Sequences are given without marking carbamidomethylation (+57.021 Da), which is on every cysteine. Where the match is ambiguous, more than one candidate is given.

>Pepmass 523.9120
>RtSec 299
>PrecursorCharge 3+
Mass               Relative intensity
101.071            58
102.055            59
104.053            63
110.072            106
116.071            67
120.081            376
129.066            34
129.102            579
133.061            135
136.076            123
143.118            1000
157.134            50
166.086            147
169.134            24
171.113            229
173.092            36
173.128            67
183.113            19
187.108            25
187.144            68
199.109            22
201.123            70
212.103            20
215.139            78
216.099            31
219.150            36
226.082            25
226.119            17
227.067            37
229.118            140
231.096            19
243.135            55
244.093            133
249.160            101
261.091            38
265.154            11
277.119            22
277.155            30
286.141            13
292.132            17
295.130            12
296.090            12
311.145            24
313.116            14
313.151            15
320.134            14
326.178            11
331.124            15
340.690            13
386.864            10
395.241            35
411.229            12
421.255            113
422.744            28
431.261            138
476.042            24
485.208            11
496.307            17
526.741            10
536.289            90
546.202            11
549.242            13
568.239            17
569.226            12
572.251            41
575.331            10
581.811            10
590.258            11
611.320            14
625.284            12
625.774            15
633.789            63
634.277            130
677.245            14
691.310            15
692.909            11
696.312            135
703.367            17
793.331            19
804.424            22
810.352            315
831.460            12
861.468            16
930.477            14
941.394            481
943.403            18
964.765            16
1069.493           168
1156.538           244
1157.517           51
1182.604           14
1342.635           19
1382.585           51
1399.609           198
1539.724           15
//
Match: GLDQSKMNCDRVF (0.99)
Formula: C64H104N20O22S2; Theoretical neutral mass: 1568.7075 Da; Precursor error: +4.2 ppm; Matched intensity: 62%; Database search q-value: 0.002; Species: Mus musculus; Measured neutral mass: 1568.714 Da; Stretches of unproven order: G1-L2
Fragment assignments: [(101.071, "immonium Q"), (104.053, "immonium M"), (120.081, "immonium F"), (143.118, "a2"), (166.086, "y1"), (171.113, "b2"), (201.123, "int(LD-CO)"), (216.099, "int(QS)"), (229.118, "int(LD)"), (244.093, "int(DQ)"), (265.154, "y2"), (286.141, "b3"), (313.116, "int(DQS-H2O)"), (331.124, "int(DQS)"), (421.255, "y3"), (526.741, "y8-NH3++"), (536.289, "y4"), (611.320, "b6-H2O"), (633.789, "y10-H2O++"), (634.277, "y10-NH3++"), (691.310, "y11-H2O++"), (696.312, "y5"), (793.331, "y6-NH3"), (810.352, "y6"), (941.394, "y7"), (1069.493, "y8"), (1156.538, "y9"), (1382.585, "y11-NH3"), (1399.609, "y11")]

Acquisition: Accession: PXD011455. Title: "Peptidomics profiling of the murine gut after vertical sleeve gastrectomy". Sample from Mus musculus. The sample: extract: 80% acetonitrile supernatant, HLB solid phase extraction, reduced and alkylated peptides. No enzymatic digestion preceded the measurement of these peptides. MS/MS acquired on Q Exactive.